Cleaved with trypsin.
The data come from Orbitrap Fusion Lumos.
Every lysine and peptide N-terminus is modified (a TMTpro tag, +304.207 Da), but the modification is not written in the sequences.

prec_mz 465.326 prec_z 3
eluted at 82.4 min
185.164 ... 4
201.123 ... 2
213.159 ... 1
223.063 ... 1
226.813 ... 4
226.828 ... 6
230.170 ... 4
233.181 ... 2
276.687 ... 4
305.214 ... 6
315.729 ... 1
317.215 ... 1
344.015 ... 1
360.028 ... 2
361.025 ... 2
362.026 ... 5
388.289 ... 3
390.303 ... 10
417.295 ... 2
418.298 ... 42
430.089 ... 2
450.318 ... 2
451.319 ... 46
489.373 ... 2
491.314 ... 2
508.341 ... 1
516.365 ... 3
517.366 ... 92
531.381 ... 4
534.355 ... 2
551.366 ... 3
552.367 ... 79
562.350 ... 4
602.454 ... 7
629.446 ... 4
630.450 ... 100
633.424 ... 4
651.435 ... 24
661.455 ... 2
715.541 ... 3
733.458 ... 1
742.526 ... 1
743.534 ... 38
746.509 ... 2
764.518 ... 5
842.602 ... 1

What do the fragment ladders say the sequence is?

With m/z 465.326 and charge 3+, the precursor has a neutral mass of 1392.956 Da.

The y series is read from the C-terminus and starts from water plus a proton (19.018):
y1 451.319: +432.301 = K(+304.21)
y2 552.367: +101.048 = T
y3 651.435: +99.068 = V
y4 764.518: +113.083 = L/I
Step from the last y ion to MH+: 629.45 = a gap of unknown composition

b ions, from the N-terminus, starting at a proton (1.007):
b1 418.298: +417.291 = L/I with the terminal +304.21
b2 517.366: +99.068 = V
b3 630.450: +113.084 = L/I
b4 743.534: +113.084 = L/I
b5 842.602: +99.068 = V
Step from the final b ion to the whole peptide (MH+ - H2O): 533.35 = a mass that would fit K(+304.21) + T

Result: IVILVTK, 1392.957 Da (calculated). These steps cannot tell L from I.

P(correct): 99%
Ion assignments: 185.164 (internal VI-CO), 201.123 (internal VT), 213.159 (internal VI), 276.687 (y2++), 305.214 (whole tag), 317.215 (y3-H2O++), 390.303 (a1), 418.298 (b1), 451.319 (y1), 489.373 (a2), 517.366 (b2), 534.355 (y2-H2O), 552.367 (y2), 602.454 (a3), 630.450 (b3), 633.424 (y3-H2O), 651.435 (y3), 715.541 (a4), 743.534 (b4), 746.509 (y4-H2O), 764.518 (y4), 842.602 (b5)